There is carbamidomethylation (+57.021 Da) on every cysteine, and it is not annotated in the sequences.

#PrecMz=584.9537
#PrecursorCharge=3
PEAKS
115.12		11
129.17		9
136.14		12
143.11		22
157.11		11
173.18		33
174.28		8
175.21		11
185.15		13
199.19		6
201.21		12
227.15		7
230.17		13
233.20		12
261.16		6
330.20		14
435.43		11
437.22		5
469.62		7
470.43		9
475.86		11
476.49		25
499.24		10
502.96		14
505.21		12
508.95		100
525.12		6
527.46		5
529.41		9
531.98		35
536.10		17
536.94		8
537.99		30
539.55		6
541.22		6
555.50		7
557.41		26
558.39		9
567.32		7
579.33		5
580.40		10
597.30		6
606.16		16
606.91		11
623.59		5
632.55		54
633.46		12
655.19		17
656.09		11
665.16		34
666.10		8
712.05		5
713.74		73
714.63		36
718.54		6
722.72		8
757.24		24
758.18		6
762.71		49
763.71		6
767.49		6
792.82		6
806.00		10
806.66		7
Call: AASPYSQRPAS(ph)PTAIR, probability 0.90
Mods: phosphorylation on S11 | Monoisotopic mass: 1751.8356 Da | Precursor error: +2.1 ppm | Taxon: Homo sapiens | Order not fixed by the main ion series: P4-Y5, S6-Q7, R8-S11, P12-I15
Labelled peaks:
175.21: y1
557.41: y5
525.12: y9++
632.55: y11++
762.71: y13++
508.95: y13+++
806.00: y14++
143.11: b2
230.17: b3
157.11: y1-H2O
475.86: y9-H3PO4++
665.16: y12-H3PO4++
115.12: a2
713.74: y12++ or y13-H3PO4++
136.14: imm. Y
558.39: y5 iso1

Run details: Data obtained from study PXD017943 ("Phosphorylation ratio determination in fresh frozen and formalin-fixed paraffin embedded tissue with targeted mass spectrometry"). The biological source of the sample is Homo sapiens. Sample conditions: material: fresh frozen brain tissue; clinical group: normal brain. Which instrument? Orbitrap Fusion Lumos. Fragment tolerance: 0.5 m/z.